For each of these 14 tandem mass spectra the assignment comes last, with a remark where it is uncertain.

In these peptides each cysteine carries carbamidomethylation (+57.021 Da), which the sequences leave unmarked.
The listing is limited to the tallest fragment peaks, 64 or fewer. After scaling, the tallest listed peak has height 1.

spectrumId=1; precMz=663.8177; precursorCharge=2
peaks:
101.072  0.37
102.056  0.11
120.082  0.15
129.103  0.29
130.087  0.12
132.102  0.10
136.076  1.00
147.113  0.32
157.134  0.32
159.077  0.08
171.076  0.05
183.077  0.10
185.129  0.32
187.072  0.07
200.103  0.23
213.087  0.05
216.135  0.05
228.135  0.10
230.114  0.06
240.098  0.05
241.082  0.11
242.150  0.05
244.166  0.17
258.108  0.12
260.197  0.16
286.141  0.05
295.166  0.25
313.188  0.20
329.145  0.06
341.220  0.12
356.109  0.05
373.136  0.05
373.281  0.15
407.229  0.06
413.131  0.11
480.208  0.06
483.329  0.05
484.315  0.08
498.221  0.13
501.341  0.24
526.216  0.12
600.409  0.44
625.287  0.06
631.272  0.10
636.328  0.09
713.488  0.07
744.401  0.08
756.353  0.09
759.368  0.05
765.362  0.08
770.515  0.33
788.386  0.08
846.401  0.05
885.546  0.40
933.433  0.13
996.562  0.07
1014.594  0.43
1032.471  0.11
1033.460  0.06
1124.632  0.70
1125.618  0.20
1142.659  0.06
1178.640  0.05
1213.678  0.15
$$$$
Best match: DASKPEAGFEYL [25%]
Peak labels:
- y1, 132.102
- y2, 295.166
- b2, 187.072
- b8, 756.353
- b10, 1032.471
- a2, 159.077
- imm(E), 102.056
- imm(F), 120.082
- imm(Y), 136.076

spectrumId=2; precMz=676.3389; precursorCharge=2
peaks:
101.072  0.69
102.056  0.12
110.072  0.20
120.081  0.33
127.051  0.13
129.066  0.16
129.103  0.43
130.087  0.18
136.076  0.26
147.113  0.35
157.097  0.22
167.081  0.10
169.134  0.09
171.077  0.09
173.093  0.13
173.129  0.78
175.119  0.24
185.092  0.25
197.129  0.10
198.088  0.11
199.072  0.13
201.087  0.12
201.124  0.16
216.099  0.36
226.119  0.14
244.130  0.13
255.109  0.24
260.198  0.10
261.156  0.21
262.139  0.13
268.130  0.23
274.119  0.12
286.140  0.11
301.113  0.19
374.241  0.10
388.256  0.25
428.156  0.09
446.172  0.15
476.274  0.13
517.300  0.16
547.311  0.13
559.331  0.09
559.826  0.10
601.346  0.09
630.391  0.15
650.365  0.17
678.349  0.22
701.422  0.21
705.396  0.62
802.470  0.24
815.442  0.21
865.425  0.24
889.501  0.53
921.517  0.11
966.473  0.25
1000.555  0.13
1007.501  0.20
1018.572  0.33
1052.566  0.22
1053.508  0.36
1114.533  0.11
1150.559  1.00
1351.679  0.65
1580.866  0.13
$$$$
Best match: SLPSTCPSFLNK isolated at M+1 [99%]
Share of listed intensity explained: 38%
Cleavages seen: 8 of 11
Protein match: Uncharacterized protein (SMACR_08773, A0A8S8ZLS8)
Location: 81-92
Order not shown by the fragments: S1-L2, P7-F9
Peak labels:
- y1, 147.113
- y2, 261.156
- y3, 374.241
- y6, 705.396
- y7, 865.425
- y8, 966.473
- y9, 1053.508
- y10, 1150.559
- b2, 201.124
- y1-H2O, 129.103
- y1-NH3, 130.087
- y2-NH3, 244.130
- a2, 173.129
- PST-H2O internal, 268.130
- PST internal, 286.140
- PSTC internal, 446.172
- imm(F), 120.081

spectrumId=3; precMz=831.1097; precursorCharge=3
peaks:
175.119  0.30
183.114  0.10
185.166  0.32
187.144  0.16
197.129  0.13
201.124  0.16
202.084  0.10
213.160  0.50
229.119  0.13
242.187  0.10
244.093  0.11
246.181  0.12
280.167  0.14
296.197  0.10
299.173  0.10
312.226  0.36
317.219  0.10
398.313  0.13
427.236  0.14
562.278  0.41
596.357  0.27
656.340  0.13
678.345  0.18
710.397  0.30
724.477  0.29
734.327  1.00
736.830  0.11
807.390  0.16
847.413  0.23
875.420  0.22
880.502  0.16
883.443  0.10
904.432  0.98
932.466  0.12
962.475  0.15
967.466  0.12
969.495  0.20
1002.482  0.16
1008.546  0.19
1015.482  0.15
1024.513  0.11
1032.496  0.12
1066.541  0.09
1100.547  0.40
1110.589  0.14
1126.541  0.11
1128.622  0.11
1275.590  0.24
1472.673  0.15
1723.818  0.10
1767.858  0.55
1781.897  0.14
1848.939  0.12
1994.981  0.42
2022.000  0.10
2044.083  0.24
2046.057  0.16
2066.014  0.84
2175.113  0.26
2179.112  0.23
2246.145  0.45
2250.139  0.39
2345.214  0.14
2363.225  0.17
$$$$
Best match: KLAIAAGVPVVPGTEGAVETFEAVK, carrying a calcium ion in place of two protons (+37.947 Da) at an undetermined site [90%]
Protein match: Pyruvate carboxylase (SMACR_05967, A0A8S8ZUM7)
Location: 144-168
Peak labels:
- y2, 246.181
- y3, 317.219
- y14, 1472.673
- y14(2+), 736.830
- y17, 1767.858
- y19(2+), 962.475
- y20, 1994.981
- y21, 2066.014
- y22, 2179.112
- y23, 2250.139
- y24, 2363.225
- b2, 242.187
- b8, 724.477
- b21, 2046.057
- b22, 2175.113
- b23, 2246.145
- b24, 2345.214
- y17-H2O(2+), 875.420
- y21-H2O(2+), 1024.513
- b3-NH3, 296.197
- AAGV internal, 299.173

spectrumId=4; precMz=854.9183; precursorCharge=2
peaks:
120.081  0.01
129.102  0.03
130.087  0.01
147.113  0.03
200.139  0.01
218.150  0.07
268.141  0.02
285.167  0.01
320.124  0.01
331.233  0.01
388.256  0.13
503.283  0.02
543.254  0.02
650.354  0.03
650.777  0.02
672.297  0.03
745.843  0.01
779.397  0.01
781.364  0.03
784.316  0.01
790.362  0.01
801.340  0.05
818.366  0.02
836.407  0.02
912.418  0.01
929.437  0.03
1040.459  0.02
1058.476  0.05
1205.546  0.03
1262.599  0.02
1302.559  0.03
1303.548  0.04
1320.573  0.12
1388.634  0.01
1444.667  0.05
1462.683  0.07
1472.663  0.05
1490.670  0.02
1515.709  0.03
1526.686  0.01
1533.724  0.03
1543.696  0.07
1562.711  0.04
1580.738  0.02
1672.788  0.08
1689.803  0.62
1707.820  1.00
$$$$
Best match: QREEEEKEFDGLAK isolated at M+1 [99%]
Share of listed intensity explained: 68%
Cleavages seen: 11 of 13
Protein match: Histidine kinase/HSP90-like ATPase domain-containing protein (SMACR_04445, A0A8S8ZWW4)
Location: 538-551
Order not shown by the fragments: Q1-R2
Peak labels:
- y1, 147.113
- y2, 218.150
- y3, 331.233
- y4, 388.256
- y5, 503.283
- y6, 650.354
- y7, 779.397
- b2, 285.167
- b4, 543.254
- b5, 672.297
- b6, 801.340
- b7, 929.437
- b8, 1058.476
- b9, 1205.546
- b10, 1320.573
- b12, 1490.670
- b12(2+), 745.843
- b13(2+), 781.364
- y1-H2O, 129.102
- y1-NH3, 130.087
- y2-H2O, 200.139
- b2-NH3, 268.141
- b6-NH3, 784.316
- b8-H2O, 1040.459
- b10-H2O, 1302.559
- b10-NH3, 1303.548
- b12-H2O, 1472.663
- b13-H2O, 1543.696
- a12, 1462.683
- precursor, 1707.820
- FDG internal, 320.124
- imm(F), 120.081

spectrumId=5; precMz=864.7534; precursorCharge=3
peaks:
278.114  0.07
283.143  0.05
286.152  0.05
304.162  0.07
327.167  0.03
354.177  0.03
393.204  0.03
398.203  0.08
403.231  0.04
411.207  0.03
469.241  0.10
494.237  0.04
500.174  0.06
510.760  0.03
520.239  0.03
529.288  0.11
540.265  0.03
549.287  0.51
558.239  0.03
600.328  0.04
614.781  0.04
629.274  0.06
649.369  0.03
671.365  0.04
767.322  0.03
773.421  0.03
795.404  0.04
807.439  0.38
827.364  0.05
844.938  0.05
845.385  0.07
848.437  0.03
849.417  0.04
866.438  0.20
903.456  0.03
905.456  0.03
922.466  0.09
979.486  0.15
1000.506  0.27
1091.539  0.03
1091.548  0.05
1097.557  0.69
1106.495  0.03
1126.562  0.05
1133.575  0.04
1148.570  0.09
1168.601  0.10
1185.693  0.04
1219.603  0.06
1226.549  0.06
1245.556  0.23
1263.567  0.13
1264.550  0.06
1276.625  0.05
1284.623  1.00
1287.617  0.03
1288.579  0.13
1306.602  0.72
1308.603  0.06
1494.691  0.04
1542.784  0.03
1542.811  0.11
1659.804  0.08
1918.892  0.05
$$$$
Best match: APTQAPTQAPGAGAGM[+15.9949]APPMTAAPWAR isolated at M+1 [99%]
Share of listed intensity explained: 38%
Cleavages seen: 15 of 26
Protein match: Serine/threonine-protein phosphatase 2A activator (SMACR_03446, A0A8S8ZVF7)
Location: 572-598
Order not shown by the fragments: A1-Q4, P6-Q8, P10-A12, M20-T21, P24-R27
Peak labels:
- y4, 529.288
- y5, 600.328
- y6, 671.365
- y8, 903.456
- y9, 1000.506
- y10, 1097.557
- y10(2+), 549.287
- y11, 1168.601
- b4, 398.203
- b5, 469.241
- b8, 795.404
- b9, 866.438
- b12, 1091.548
- b13, 1148.570
- b14, 1219.603
- b15, 1276.625
- b17, 1494.691
- b9-H2O, 848.437
- b9-NH3, 849.417
- PGAG internal, 283.143
- PTQ internal, 327.167
- QAPG internal, 354.177

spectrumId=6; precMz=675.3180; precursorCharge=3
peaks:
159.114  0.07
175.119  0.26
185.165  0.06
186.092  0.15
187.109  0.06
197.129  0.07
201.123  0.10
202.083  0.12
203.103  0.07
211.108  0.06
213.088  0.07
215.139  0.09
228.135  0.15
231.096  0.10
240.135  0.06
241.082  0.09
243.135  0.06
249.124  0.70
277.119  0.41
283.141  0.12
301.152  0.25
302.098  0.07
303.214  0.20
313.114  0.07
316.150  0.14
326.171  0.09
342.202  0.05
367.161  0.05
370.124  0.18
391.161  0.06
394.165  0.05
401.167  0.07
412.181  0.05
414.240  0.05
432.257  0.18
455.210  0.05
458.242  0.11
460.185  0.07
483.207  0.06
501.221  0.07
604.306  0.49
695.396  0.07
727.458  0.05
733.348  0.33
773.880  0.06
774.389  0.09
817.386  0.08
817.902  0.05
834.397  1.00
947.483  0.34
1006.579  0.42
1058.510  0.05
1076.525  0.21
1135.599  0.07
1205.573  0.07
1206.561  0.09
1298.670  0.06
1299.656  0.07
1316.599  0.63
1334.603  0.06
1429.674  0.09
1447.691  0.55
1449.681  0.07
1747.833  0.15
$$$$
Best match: FENSVIT[+27.9949]EEITEGDEKR [90%]
Share of listed intensity explained: 72%
Cleavages seen: 14 of 16
Protein match: Biotin carboxylase (SMACR_09567, A0A8S8ZG96)
Location: 1694-1710
Order not shown by the fragments: F1-E2, G13-D14
Peak labels:
- y1, 175.119
- y2, 303.214
- y3, 432.257
- y5, 604.306
- y6, 733.348
- y7, 834.397
- y8, 947.483
- y9, 1076.525
- y10, 1205.573
- y11, 1334.603
- y12, 1447.691
- y13(2+), 773.880
- y15, 1747.833
- b2, 277.119
- b3, 391.161
- y9-H2O, 1058.510
- y11-H2O, 1316.599
- y12-H2O, 1429.674
- b4-H2O, 460.185
- a2, 249.124
- SV-CO internal, 159.114
- SV internal, 187.109
- IT-H2O internal, 197.129
- NS internal, 202.083
- TE-CO internal, 203.103
- TE-H2O internal, 213.088
- IT internal, 215.139
- TE internal, 231.096
- IT[+27.9949] internal, 243.135
- NSV-H2O internal, 283.141
- NSV internal, 301.152
- EGD internal, 302.098
- VIT[+27.9949] internal, 342.202
- IT[+27.9949]EE internal, 501.221

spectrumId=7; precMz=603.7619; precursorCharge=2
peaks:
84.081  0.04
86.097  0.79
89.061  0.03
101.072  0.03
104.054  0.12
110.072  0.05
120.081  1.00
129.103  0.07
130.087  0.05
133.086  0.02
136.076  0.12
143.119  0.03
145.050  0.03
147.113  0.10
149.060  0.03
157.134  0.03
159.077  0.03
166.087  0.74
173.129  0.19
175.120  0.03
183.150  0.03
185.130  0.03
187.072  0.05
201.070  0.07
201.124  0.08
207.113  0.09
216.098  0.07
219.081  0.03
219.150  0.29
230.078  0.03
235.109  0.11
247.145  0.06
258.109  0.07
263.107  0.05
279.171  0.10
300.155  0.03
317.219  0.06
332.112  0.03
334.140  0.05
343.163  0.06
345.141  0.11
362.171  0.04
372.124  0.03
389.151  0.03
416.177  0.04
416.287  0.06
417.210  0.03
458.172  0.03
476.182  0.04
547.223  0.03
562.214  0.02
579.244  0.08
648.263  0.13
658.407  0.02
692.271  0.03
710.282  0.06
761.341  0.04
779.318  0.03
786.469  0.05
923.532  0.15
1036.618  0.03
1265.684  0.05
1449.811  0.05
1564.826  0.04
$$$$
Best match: YASQEMMSIF [99%]
Share of listed intensity explained: 66%
Cleavages seen: 5 of 9
Protein match: Adenylosuccinate lyase (SMACR_05360, A0A8S8ZNG2)
Location: 15-24
Order not shown by the fragments: Y1-A2, S3-E5, M7-S8
Peak labels:
- y1, 166.087
- y2, 279.171
- b2, 235.109
- b5, 579.244
- b6, 710.282
- b5-NH3, 562.214
- b6-H2O, 692.271
- a2, 207.113
- AS internal, 159.077
- SI-CO internal, 173.129
- MS-H2O internal, 201.070
- SI internal, 201.124
- SQ internal, 216.098
- MS internal, 219.081
- QE internal, 258.109
- SQE internal, 345.141
- QEM internal, 389.151
- ASQE internal, 416.177
- SQEM internal, 476.182
- imm(L/I), 86.097
- imm(Q), 101.072
- imm(M), 104.054
- imm(F), 120.081
- imm(Y), 136.076

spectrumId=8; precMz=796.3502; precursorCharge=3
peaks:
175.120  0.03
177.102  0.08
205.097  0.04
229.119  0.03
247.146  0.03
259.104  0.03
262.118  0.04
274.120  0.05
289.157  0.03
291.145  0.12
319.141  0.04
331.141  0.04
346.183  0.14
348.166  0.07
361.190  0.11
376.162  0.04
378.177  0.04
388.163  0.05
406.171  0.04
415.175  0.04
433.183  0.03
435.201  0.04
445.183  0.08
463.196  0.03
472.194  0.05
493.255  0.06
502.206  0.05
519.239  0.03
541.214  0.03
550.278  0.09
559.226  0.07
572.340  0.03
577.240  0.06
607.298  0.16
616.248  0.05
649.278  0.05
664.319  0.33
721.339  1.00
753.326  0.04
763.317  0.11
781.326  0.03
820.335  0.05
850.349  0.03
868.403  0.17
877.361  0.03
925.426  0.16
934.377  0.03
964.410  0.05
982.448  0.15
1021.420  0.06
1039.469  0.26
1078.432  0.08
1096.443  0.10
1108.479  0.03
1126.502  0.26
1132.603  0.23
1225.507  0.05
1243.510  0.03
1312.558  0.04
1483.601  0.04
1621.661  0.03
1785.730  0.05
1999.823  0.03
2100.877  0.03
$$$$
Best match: DGLTDVYNEFHMGNCAENTAK isolated at M+1 [65%]; alternatively GGFGGGGRGGGEFGSRTPM[+15.9949]ASGGSDR [10%]
The evidence is split between these peptides.
Peak labels, taking the likeliest candidate:
- y9, 964.410
- y15, 1785.730
- y17, 1999.823
- y18, 2100.877
- b5, 502.206
- b15(2+), 877.361
- y10-NH3, 1078.432
- y16-NH3(2+), 934.377

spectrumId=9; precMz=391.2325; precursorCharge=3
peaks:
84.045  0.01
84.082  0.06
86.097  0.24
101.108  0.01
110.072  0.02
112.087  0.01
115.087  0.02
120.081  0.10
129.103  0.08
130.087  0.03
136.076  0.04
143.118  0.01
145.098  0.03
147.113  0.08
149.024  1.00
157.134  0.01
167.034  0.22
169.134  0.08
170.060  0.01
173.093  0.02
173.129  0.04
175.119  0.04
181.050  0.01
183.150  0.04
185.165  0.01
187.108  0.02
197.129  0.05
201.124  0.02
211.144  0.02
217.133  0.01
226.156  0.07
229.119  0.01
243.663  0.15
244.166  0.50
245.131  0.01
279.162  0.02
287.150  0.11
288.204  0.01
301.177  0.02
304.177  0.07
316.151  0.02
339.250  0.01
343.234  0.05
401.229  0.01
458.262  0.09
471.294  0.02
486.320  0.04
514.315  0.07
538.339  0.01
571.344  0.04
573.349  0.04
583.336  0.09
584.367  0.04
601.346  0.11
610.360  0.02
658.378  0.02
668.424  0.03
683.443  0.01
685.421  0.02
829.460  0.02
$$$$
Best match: FRPLSLDVPK [99%]
Share of listed intensity explained: 55%
Cleavages seen: 8 of 9
Protein match: Mannose-1-phosphate guanyltransferase (SMACR_06963, A0A8S8ZJ48)
Location: 34-43
Order not shown by the fragments: F1-R2
Peak labels:
- y1, 147.113
- y2, 244.166
- y3, 343.234
- y4, 458.262
- y5, 571.344
- y6, 658.378
- b2, 304.177
- b3, 401.229
- b4, 514.315
- b5, 601.346
- b5(2+), 301.177
- b7, 829.460
- y1-H2O, 129.103
- y1-NH3, 130.087
- y2-H2O, 226.156
- b2-NH3, 287.150
- b5-H2O, 583.336
- a4, 486.320
- a5, 573.349
- VP-CO internal, 169.134
- LS-CO internal, 173.129
- PL-CO internal, 183.150
- VP internal, 197.129
- LS internal, 201.124
- PL internal, 211.144
- LD internal, 229.119
- SLD internal, 316.151
- imm(K-NH3), 84.082
- imm(L/I), 86.097
- imm(K), 101.108
- imm(R-NH3), 112.087
- imm(F), 120.081

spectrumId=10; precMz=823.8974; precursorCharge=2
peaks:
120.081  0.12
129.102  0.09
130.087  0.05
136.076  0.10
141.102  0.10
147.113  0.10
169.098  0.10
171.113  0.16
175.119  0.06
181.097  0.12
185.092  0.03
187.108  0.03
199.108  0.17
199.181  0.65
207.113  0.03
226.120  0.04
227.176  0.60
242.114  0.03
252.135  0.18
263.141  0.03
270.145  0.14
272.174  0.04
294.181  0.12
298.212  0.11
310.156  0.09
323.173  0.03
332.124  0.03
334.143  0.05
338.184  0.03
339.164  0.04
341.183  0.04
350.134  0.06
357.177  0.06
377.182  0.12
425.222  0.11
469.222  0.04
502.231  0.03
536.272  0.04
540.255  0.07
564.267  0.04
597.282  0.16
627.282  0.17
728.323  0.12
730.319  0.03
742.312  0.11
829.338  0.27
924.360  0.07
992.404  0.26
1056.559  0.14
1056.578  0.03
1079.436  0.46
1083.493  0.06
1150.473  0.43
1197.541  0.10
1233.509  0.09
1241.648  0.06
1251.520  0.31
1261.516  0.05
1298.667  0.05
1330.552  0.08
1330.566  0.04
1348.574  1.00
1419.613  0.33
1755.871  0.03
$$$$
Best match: LIAPTASYSDSDMFK isolated at M+1 [99%]
Share of listed intensity explained: 77%
Cleavages seen: 12 of 14
Protein match: aromatic-amino-acid transaminase (SMACR_04612, A0A8S9A1H6)
Location: 69-83
Order not shown by the fragments: S11-D12
Peak labels:
- y1, 147.113
- y2, 294.181
- y3, 425.222
- y5, 627.282
- y6, 742.312
- y7, 829.338
- y8, 992.404
- y9, 1079.436
- y10, 1150.473
- y11, 1251.520
- y12, 1348.574
- y13, 1419.613
- b2, 227.176
- b3, 298.212
- y1-H2O, 129.102
- y1-NH3, 130.087
- y11-H2O, 1233.509
- y12-H2O, 1330.566
- a2, 199.181
- AP-CO internal, 141.102
- AP internal, 169.098
- PT-CO internal, 171.113
- PT-H2O internal, 181.097
- PT internal, 199.108
- APT-H2O internal, 252.135
- APT internal, 270.145
- APTA internal, 341.183
- PTAS internal, 357.177
- imm(F), 120.081
- imm(Y), 136.076

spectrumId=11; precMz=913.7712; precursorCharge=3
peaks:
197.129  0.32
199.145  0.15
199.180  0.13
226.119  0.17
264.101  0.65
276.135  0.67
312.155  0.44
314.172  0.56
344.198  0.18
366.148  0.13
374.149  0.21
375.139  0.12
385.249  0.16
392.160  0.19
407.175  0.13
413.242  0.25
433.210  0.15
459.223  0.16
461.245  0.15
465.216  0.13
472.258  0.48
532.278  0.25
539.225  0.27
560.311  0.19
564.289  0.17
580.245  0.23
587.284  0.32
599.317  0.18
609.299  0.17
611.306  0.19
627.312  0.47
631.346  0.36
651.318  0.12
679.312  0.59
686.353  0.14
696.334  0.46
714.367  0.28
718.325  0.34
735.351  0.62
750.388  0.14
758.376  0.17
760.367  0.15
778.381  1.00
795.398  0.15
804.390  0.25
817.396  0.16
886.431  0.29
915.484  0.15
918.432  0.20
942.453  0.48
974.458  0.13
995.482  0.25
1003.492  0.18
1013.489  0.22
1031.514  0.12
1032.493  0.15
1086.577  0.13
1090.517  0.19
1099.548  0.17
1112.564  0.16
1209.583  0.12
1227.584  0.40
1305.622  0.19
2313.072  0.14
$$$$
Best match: VVDVFAM[+15.9949]PQSGTGVSVEAVDPVFQMN [98%]
Share of listed intensity explained: 45%
Cleavages seen: 13 of 25
Protein match: MPN domain-containing protein (SMACR_01502, A0A8S8ZL55)
Location: 70-95
Order not shown by the fragments: P8-Q9, G11-G13, V14-D20, P21-V22, M25-N26
Peak labels:
- y2, 264.101
- y3, 392.160
- y4, 539.225
- y6, 735.351
- b2, 199.145
- b3, 314.172
- b4, 413.242
- b5, 560.311
- b6, 631.346
- b7, 778.381
- b9, 1003.492
- b10, 1090.517
- b13, 1305.622
- y3-H2O, 374.149
- y6-NH3, 718.325
- b7-H2O, 760.367
- a7, 750.388
- VDP internal, 312.155
- PVF internal, 344.198
- FAM[+15.9949] internal, 366.148
- FQM internal, 407.175
- DVFA internal, 433.210
- DPVF internal, 459.223
- VFAM[+15.9949] internal, 465.216
- PVFQ internal, 472.258

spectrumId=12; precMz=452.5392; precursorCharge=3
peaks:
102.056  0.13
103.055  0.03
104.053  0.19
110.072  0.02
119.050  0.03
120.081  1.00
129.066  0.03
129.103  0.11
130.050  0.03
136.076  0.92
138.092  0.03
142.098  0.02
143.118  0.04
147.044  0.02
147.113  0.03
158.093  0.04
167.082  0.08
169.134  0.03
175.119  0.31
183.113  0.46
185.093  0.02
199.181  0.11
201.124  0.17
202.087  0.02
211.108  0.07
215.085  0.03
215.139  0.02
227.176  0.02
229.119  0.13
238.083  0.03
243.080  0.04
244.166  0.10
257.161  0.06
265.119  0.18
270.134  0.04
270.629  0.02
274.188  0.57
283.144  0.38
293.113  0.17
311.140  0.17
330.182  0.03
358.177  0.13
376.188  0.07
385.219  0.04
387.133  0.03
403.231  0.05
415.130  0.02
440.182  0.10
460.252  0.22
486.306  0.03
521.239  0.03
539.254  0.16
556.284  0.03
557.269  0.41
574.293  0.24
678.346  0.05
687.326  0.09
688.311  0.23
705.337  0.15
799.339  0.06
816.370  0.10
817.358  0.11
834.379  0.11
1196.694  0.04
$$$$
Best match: no reliable match

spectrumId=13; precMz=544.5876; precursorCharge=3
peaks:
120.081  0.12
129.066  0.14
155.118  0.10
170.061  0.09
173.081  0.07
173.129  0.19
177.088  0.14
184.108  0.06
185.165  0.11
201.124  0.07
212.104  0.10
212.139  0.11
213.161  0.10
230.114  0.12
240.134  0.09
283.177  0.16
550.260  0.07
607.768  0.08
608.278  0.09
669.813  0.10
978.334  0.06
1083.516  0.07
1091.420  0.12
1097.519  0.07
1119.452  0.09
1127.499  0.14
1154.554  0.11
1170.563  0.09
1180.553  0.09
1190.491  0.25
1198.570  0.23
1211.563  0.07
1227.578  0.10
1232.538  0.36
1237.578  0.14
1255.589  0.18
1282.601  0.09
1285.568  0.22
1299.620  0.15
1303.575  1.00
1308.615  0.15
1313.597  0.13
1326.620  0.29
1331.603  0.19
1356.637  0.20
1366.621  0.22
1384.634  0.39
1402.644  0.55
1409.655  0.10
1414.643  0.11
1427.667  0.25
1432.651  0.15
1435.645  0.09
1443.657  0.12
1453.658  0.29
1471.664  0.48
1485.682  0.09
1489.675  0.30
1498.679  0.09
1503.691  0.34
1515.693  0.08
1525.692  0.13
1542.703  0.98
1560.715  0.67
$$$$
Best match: AGTVLVLFEETQESA + a calcium ion in place of two protons (+37.947 Da) (site open) [90%]
Protein match: Uncharacterized protein (SMACR_01282, A0A8S8ZXI4)
Location: 729-743
Peak labels:
- y2, 177.088
- y8, 978.334
- y9, 1091.420
- y10, 1190.491
- y11, 1303.575
- y12, 1402.644
- y13, 1503.691
- y14, 1560.715
- b2, 129.066
- b3, 230.114
- b10, 1097.519
- b11, 1198.570
- b12, 1326.620
- b14, 1542.703
- y11-H2O, 1285.568
- y12-H2O, 1384.634
- y13-H2O, 1485.682
- b3-H2O, 212.104
- b11-H2O, 1180.553
- b12-H2O, 1308.615
- TV-CO internal, 173.129
- VL-CO internal, 185.165
- TV internal, 201.124
- VL internal, 213.161
- imm(F), 120.081

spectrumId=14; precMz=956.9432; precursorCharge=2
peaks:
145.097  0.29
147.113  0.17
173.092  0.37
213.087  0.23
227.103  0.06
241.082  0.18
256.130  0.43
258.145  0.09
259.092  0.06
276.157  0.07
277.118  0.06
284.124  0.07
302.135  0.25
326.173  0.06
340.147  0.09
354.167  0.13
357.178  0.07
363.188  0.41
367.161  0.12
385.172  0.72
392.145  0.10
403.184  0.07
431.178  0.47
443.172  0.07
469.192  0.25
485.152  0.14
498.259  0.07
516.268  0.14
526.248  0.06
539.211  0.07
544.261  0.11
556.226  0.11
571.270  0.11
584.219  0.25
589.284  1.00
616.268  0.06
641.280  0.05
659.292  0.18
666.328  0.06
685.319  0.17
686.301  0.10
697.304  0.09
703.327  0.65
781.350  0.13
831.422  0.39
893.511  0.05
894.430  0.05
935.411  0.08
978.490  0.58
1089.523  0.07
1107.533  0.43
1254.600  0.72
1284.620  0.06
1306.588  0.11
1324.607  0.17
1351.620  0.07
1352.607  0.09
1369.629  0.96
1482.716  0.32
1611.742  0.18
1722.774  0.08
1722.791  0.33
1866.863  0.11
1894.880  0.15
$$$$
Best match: TAT[+27.9949]EIDFEFKNPESEK [85%]
Share of listed intensity explained: 73%
Cleavages seen: 13 of 15
Protein match: Biotin carboxylase (SMACR_09567, A0A8S8ZG96)
Location: 420-435
Order not shown by the fragments: T1-A2, P12-E13
Peak labels:
- y1, 147.113
- y2, 276.157
- y3, 363.188
- y5, 589.284
- y6, 703.327
- y7, 831.422
- y8, 978.490
- y9, 1107.533
- y10, 1254.600
- y11, 1369.629
- y11(2+), 685.319
- y12, 1482.716
- y13, 1611.742
- b2, 173.092
- b3, 302.135
- b4, 431.178
- b5, 544.261
- b6, 659.292
- b11, 1324.607
- y2-H2O, 258.145
- y5-H2O, 571.270
- y6-NH3, 686.301
- y9-H2O, 1089.523
- y11-H2O, 1351.620
- y11-NH3, 1352.607
- y14-H2O, 1722.791
- b3-H2O, 284.124
- b5-H2O, 526.248
- b6-H2O, 641.280
- b11-H2O, 1306.588
- a2, 145.097
- a4, 403.184
- a5, 516.268
- PE internal, 227.103
- T[+27.9949]E-H2O internal, 241.082
- T[+27.9949]E internal, 259.092
- FE internal, 277.118
- DFE internal, 392.145
- DFEF internal, 539.211

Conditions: The sample material stems from Sordaria macrospora. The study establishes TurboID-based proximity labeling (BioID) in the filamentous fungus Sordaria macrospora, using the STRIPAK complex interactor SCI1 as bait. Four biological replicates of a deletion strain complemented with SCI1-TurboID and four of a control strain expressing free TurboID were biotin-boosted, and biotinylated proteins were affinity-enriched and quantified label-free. The protein sample was treated with trypsin for digestion. Note that the instrument was Q Exactive HF. Where isotope peaks gave a fragment's charge, it was converted to its singly charged m/z.